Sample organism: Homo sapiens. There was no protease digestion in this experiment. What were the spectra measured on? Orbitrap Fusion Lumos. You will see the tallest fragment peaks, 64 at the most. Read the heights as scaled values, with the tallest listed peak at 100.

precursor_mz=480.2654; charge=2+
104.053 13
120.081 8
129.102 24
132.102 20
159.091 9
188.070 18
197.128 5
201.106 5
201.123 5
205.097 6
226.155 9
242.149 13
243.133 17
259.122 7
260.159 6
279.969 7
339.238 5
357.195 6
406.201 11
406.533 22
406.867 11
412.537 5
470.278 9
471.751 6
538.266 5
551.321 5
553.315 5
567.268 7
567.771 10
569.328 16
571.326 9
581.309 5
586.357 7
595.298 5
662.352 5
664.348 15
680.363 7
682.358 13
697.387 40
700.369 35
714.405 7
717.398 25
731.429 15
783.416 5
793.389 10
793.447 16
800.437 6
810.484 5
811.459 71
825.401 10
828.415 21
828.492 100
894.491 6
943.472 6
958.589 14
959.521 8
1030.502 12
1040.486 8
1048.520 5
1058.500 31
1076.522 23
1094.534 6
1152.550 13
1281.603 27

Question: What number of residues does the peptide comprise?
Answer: It contains 8 residues.

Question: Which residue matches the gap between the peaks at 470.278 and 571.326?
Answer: The difference is 101.048, which corresponds to threonine (T), residue mass 101.048.

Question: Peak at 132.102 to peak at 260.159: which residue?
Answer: Between the peaks lies a gap of 128.057, matching glutamine (Q), for which the residue mass is 128.059.

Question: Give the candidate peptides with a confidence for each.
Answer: MPKLTEQL (0.99)

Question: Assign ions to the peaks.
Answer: 811.459 y7-NH3; 697.387 int PKLTEQ; 700.369 b6; 132.102 y1; 243.133 y2-NH3; 569.328 int PKLTE; 731.429 y6; 104.053 immonium M; 682.358 b6-H2O; 242.149 y2-H2O; 406.201 b7-NH3++; 470.278 b4; 226.155 int PK; 571.326 b5; 959.521 parent; 714.405 y6-NH3; 471.751 parent-NH3++; 260.159 y2; 357.195 b3; 339.238 int PKL; 201.106 a2; 553.315 b5-H2O

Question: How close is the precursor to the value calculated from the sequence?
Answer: The expected m/z is 480.2652, making the error +0.5 ppm.

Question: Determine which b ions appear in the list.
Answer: b3, b4, b5 and b6.

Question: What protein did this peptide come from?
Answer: Exosome RNA helicase MTR4 (MTREX, P42285), residues 921 to 928.

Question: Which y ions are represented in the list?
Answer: y1, y2 and y6.